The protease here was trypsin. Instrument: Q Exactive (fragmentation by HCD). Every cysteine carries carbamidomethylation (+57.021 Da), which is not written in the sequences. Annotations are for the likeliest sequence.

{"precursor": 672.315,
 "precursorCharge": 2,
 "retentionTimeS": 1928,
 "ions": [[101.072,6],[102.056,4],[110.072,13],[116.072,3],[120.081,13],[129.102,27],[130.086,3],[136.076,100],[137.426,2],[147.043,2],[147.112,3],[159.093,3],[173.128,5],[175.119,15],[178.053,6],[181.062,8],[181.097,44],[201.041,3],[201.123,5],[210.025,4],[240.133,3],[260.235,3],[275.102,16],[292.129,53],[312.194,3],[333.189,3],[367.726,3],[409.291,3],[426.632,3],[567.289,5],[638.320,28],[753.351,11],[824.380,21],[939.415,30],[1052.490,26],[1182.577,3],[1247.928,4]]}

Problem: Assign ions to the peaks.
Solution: 175.119 = y1, 333.189 = y3, 567.289 = y5, 638.320 = y6, 753.351 = y7, 824.380 = y8, 939.415 = y9, 1052.490 = y10, 292.129 = b2, 275.102 = b2-NH3, 101.072 = immonium Q, 120.081 = immonium F, 136.076 = immonium Y

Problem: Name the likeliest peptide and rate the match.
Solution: YQIDADASFSAR [secure]

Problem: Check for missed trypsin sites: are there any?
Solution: The peptide contains none.